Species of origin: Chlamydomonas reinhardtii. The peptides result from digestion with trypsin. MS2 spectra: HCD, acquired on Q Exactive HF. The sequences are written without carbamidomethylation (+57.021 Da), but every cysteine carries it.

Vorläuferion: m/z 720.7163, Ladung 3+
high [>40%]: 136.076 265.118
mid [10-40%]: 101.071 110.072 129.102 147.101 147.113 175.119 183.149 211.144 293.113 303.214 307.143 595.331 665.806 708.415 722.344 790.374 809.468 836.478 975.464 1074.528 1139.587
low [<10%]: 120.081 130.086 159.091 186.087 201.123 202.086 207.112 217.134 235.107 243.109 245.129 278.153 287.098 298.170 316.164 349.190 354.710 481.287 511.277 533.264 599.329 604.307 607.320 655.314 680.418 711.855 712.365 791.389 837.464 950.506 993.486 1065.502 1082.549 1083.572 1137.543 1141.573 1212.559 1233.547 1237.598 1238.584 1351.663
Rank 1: RPNLNLQNAGGDTPLHLAMK, probability 0.99
Modifications: none | Precursor mass error: +0.1 ppm | Backbone bonds with an ion: 11 of 19 | Taxon: Chlamydomonas reinhardtii | Observed mass: 2159.127 Da | Order not fixed by the main ion series: R1-L4, G10-T13, P14-L15, H16-L17
Labelled peaks:
101.071	immonium Q
110.072	immonium H
129.102	y1-H2O+
130.086	y1-NH3+
147.113	y1+
186.087	int(AGG)
243.109	int(NAG)
278.153	y2+
298.170	b5++
349.190	y3+
354.710	b6++
481.287	b4+
511.277	b9++
595.331	b5+
599.329	y5+
680.418	a6+
708.415	b6+
809.468	y7+
836.478	b7+
950.506	b8+
1139.587	y11+
1351.663	b13+